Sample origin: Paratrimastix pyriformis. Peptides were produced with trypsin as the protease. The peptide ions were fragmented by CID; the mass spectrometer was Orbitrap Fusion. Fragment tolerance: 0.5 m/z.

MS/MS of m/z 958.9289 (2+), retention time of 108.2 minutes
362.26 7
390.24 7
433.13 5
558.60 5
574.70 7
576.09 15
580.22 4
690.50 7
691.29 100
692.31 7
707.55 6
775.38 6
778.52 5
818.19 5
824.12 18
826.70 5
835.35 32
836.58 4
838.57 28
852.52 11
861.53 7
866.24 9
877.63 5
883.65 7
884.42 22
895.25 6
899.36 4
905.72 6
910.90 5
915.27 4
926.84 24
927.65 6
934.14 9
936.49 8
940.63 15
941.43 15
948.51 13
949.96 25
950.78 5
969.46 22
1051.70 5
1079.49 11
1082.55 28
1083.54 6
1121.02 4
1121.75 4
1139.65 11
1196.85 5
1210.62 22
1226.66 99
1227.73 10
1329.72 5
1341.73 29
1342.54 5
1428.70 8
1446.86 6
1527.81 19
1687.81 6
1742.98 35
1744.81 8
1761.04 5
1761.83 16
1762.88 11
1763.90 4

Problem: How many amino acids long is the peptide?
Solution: A total of 15 residues.

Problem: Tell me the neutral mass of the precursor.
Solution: Result 1915.843 Da; calc: (m/z − 1.00728) × 2.

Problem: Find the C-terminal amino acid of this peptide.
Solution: Residue: arginine (R).

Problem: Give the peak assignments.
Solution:
691.29 → b4
1226.66 → y11
1742.98 → b14
835.35 → y8
1341.73 → y12 or b10
1082.55 → b7
838.57 → b5
949.96 → prec-H2O++
969.46 → b6
1210.62 → b9
1527.81 → y14
576.09 → b3 or y5
941.43 → a6
948.51 → y9
1079.49 → y10
1139.65 → b8
1227.73 → y11 isotope
1428.70 → b11
362.26 → a1
690.50 → y6-NH3
390.24 → b1
692.31 → b4 isotope
1083.54 → b7 isotope
707.55 → y6
778.52 → y7
1121.75 → b8-H2O

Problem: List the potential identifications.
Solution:
- [TMT6plex]-C[Carbamidomethyl]GEDFMLGAMSAQDR	high, 99%

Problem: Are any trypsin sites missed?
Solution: No, none.

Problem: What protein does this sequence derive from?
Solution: Heat shock 70 kDa protein 14 (PAPYR_6858, A0ABQ8UEE5), residues 806 to 820.

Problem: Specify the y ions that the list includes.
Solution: y6, y7, y8, y9, y10, y11 and y14.